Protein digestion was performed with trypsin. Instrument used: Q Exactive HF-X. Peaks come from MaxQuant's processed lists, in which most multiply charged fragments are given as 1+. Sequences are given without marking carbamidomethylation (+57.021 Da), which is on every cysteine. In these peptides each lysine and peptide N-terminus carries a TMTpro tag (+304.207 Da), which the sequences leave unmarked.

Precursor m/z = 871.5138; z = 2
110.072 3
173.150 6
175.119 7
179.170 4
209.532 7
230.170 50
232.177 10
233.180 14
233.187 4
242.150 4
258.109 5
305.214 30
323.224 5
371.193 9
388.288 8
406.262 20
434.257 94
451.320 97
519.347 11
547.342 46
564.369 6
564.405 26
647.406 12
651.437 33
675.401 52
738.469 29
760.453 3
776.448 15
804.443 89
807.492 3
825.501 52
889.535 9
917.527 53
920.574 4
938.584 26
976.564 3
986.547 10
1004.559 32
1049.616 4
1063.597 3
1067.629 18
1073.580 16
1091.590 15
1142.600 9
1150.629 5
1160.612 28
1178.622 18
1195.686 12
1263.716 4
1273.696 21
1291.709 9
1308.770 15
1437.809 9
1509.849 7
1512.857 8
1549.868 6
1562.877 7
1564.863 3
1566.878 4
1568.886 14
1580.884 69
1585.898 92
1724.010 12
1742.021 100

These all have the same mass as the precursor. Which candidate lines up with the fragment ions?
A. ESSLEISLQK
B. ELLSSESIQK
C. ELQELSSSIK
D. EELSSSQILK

Candidate C.

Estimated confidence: 99%
Peak annotations: y1 +K 451.320; y2 +I 564.405; y3 +S 651.437; y4 +S 738.469; y5 +S 825.501; y6 +L 938.584; y7 +E 1067.629; y8 +Q 1195.686; y9 +L 1308.770; b1 +E 434.257; b2 +L 547.342; b3 +Q 675.401; b4 +E 804.443; b5 +L 917.527; b6 +S 1004.559; b7 +S 1091.590; b8 +S 1178.622; b9 +I 1291.709; y5-H2O 807.492; y6-H2O 920.574; y7-H2O 1049.616; b6-H2O 986.547; b7-H2O 1073.580; b8-H2O 1160.612; b9-H2O 1273.696; a1 406.262; a2 519.347; a3 647.406; a4 776.448; a5 889.535; a6 976.564; a7 1063.597; a8 1150.629; a9 1263.716; parent 1742.021; int LQ 242.150; int QE 258.109; int LQE 371.193; whole tag 305.214